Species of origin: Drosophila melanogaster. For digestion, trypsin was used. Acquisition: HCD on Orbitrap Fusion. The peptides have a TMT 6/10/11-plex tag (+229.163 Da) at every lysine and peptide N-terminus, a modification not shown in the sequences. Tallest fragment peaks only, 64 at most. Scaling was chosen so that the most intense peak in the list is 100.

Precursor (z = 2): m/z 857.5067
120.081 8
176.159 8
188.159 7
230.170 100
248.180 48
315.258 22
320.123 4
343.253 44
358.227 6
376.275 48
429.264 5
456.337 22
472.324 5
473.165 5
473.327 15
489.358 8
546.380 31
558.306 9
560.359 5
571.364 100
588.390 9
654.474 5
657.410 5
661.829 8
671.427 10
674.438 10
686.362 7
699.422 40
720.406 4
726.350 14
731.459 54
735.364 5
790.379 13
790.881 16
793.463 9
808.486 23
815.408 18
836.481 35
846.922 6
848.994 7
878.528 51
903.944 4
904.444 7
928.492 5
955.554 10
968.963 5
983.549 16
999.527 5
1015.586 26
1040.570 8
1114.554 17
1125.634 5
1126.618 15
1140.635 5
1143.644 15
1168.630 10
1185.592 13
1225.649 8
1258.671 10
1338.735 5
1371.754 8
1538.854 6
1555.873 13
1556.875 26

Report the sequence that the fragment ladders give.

The 2+ precursor ion, m/z 857.5067, has neutral mass 1712.999 Da.

From a start of water plus a proton (19.018), the y ions read from the C-terminal end:
y1 376.275: +357.257 = K(+229.16)
y2 489.358: +113.083 = L/I
y3 546.380: +57.022 = G
y4 674.438: +128.058 = Q
y5 731.459: +57.021 = G
y6 878.528: +147.069 = F
y7 1015.586: +137.058 = H
y8 1143.644: +128.058 = Q
y9 1258.671: +115.027 = D
y10 1371.754: +113.083 = L/I
Subtracting the last y ion from MH+: 342.25 = L/I with the terminal +229.16

With a proton (1.007) as the starting point, the b ladder from the N-terminus reads:
b1 343.253: +342.246 = L/I with the terminal +229.16
b2 456.337: +113.084 = L/I
b3 571.364: +115.027 = D
b4 699.422: +128.058 = Q
b5 836.481: +137.059 = H
b6 983.549: +147.068 = F
b7 1040.570: +57.021 = G
b8 1168.630: +128.060 = Q
b9 1225.649: +57.019 = G
b10 1338.735: +113.086 = L/I
From: last b ion; to: whole peptide (MH+ - H2O); difference: 357.26 = K(+229.16)

Peptide matched to the spectrum: LLDQHFGQGLK, computed mass 1712.998 Da. Telling L from I takes more than these masses.

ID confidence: almost certain
Ions assigned: 120.081 = imm. F; 230.170 = cleaved tag; 315.258 = a1; 343.253 = b1; 376.275 = y1; 456.337 = b2; 489.358 = y2; 546.380 = y3; 571.364 = b3; 657.410 = y4-NH3; 671.427 = a4; 674.438 = y4; 699.422 = b4; 731.459 = y5; 808.486 = a5; 836.481 = b5; 848.994 = precursor-NH3++; 878.528 = y6; 955.554 = a6; 983.549 = b6; 1015.586 = y7; 1040.570 = b7; 1126.618 = y8-NH3; 1140.635 = a8; 1143.644 = y8; 1168.630 = b8; 1225.649 = b9; 1258.671 = y9; 1338.735 = b10; 1371.754 = y10